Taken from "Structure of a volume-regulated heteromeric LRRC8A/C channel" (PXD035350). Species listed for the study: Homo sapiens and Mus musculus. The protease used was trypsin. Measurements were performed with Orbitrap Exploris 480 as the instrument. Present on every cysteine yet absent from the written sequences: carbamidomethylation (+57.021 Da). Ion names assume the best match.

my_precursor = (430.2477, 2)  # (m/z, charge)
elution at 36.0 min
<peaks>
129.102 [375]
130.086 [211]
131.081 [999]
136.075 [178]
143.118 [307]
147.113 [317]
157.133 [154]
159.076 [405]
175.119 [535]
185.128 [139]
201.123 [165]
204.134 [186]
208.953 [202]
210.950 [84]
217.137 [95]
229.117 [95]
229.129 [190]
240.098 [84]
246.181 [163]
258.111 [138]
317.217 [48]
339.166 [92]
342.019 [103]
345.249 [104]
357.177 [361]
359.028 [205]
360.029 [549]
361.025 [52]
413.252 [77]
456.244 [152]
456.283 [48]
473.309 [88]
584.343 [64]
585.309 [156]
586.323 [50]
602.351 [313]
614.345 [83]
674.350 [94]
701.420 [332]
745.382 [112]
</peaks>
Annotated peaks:
mz,ion
147.11,y1 +K
246.18,y2 +V
345.25,y3 +V
473.31,y4 +Q
602.35,y5 +E
701.42,y6 +V
159.08,b2 +SA
129.10,y1-18
130.09,y1-17
456.28,y4-17
584.34,y5-18
131.08,a2
339.17,int VEQ-18
357.18,int VEQ
456.24,int VEQV
Likeliest peptide: SAVEQVVK (confidence 0.99)
Modified residues: none; Mass error: -0.3 ppm; Bonds covered: 6 of 7; Protein match: E3 ubiquitin-protein ligase BRE1A (RNF20, Q5VTR2); Species: Homo sapiens; Order not fixed by the main ion series: S1-A2